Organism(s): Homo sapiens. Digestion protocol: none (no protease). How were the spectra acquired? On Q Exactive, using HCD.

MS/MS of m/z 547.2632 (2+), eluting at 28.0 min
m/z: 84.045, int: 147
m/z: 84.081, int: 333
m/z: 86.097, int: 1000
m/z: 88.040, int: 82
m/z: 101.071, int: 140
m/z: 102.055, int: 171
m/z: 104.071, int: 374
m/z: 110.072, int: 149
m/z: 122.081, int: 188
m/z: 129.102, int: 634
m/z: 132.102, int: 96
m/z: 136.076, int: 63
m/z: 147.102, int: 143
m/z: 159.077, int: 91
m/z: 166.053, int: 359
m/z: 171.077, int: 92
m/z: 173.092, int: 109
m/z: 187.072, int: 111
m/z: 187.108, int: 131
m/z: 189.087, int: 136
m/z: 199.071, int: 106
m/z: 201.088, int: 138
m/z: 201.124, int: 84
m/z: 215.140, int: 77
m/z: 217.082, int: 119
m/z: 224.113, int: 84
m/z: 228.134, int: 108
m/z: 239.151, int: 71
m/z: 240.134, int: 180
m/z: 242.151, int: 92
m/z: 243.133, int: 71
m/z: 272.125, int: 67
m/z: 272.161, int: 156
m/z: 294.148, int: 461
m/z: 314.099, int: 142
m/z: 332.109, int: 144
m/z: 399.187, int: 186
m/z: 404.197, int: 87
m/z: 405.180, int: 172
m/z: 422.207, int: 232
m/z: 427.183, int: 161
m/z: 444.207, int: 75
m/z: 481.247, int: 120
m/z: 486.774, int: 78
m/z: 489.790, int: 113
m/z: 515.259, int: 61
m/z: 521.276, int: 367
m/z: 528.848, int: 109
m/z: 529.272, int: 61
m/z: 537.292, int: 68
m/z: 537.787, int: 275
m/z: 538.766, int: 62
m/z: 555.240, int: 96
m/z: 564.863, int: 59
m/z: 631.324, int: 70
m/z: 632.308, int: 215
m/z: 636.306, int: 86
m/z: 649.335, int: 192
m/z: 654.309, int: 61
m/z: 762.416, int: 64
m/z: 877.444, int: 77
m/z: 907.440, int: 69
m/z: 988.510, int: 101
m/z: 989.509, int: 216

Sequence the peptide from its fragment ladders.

The precursor at m/z 547.2632 with charge 2+ has a neutral mass of 1092.512 Da.

y series, reading in from the C-terminus, initial value water plus a proton (19.018):
y1 166.053: +147.035 = M(+15.99)
y2 294.148: +128.095 = K
y3 422.207: +128.059 = Q
y4 521.276: +99.069 = V
y5 649.335: +128.059 = Q
y6 762.416: +113.081 = L/I
y7 877.444: +115.028 = D
Subtracting the last y ion from MH+: 216.08 = a gap (could be C + L/I, or D + T, or E + S, in either order)

b series, read from the N-terminus, starting from a proton (1.007):
b2 217.082: +216.075 = a gap (could be C + L/I, or D + T, or E + S, in either order)
b3 332.109: +115.027 = D

What the steps support is [216.075]DLQVQKM(+15.99); they leave the rest open. L stands for leucine or isoleucine, which have the same mass.

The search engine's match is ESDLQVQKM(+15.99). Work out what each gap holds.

ES accounts for the 216.075 gap (calc. 216.075).
Calculated mass 1092.512 Da; observed 1092.512 Da.

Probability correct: 99%
Assignments: 86.097 is imm L/I | 294.148 is y2 | 521.276 is y4 | 166.053 is y1 | 84.081 is imm K-NH3 | 422.207 is y3 | 632.308 is y5-NH3 | 649.335 is y5 | 405.180 is y3-NH3 | 102.055 is a1 | 427.183 is b4-H2O | 84.045 is imm E-H2O | 332.109 is b3 | 314.099 is b3-H2O | 101.071 is imm Q | 189.087 is a2 | 217.082 is b2 | 228.134 is QV internal | 199.071 is b2-H2O | 555.240 is b5-H2O | 242.151 is LQ internal | 404.197 is y3-H2O | 88.040 is imm D | 877.444 is y7 | 444.207 is SDLQ internal | 762.416 is y6 | 654.309 is b6-H2O